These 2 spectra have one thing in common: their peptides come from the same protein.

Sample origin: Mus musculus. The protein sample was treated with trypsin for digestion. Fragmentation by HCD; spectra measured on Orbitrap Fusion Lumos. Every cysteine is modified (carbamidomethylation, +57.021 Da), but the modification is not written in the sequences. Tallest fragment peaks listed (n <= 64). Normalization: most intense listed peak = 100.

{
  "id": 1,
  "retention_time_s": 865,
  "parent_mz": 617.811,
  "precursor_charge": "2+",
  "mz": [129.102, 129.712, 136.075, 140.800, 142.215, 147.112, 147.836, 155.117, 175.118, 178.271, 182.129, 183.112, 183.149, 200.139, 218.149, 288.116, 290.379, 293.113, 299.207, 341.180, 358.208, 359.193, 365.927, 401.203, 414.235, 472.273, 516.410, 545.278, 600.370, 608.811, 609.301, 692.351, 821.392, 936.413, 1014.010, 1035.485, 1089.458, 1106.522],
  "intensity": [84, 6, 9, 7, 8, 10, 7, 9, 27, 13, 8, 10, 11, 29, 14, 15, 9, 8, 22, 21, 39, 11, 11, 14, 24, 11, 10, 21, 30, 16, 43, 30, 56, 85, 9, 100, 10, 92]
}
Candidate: KAVDEFNQQR
Estimated confidence: firm, 99%
Fragment ions:
- 175.118: y1+
- 182.129: b2-H2O+
- 183.112: b2-NH3+
- 200.139: b2+
- 299.207: b3+
- 414.235: b4+
- 545.278: y4+
- 608.811: p-H2O++
- 609.301: p-NH3++
- 692.351: y5+
- 821.392: y6+
- 936.413: y7+
- 1035.485: y8+
- 1106.522: y9+

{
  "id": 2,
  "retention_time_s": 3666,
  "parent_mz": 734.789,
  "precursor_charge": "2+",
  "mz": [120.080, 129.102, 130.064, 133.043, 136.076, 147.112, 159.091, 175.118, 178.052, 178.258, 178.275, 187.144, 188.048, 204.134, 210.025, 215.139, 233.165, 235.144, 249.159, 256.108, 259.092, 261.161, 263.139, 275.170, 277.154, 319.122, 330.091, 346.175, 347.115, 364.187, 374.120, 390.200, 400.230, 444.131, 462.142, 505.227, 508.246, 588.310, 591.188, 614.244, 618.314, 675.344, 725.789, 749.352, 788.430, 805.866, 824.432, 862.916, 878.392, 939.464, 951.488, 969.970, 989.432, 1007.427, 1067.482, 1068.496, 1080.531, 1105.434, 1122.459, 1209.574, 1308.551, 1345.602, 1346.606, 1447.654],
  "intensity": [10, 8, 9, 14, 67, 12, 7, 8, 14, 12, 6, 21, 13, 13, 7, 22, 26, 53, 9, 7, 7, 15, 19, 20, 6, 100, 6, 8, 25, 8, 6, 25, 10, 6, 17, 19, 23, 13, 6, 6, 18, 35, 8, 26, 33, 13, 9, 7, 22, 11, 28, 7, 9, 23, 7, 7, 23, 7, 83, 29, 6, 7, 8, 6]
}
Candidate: CWDEEMLDDAGK
Estimated confidence: firm, 99%
Fragment ions:
- 129.102: y1-H2O+
- 133.043: a1+
- 147.112: y1+
- 159.091: imm(W)
- 204.134: y2+
- 259.092: int EE
- 275.170: y3+
- 319.122: a2+
- 347.115: b2+
- 374.120: int DEE
- 390.200: y4+
- 444.131: b3-H2O+
- 462.142: b3+
- 505.227: y5+
- 591.188: b4+
- 618.314: y6+
- 725.789: p-H2O++
- 749.352: y7+
- 878.392: y8+
- 989.432: y9-H2O+
- 1007.427: y9+
- 1105.434: y10-NH3+
- 1122.459: y10+
- 1308.551: y11+
Apparently also in the isolation window: FLEEYLSSTPQR (2+), giving y1+ 175.118, b2+ 261.161, y3+ 400.230, y5+ 588.310, y6+ 675.344, y7+ 788.430, y8+ 951.488, y9+ 1080.531, y10+ 1209.574

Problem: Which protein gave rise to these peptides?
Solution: Aldehyde oxidase 3 (Aox3, G3X982).

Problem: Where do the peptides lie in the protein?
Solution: CWDEEMLDDAGK (484-495), KAVDEFNQQR (987-996).

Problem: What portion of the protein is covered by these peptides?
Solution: Coverage: 22 of 1335 residues, 2%.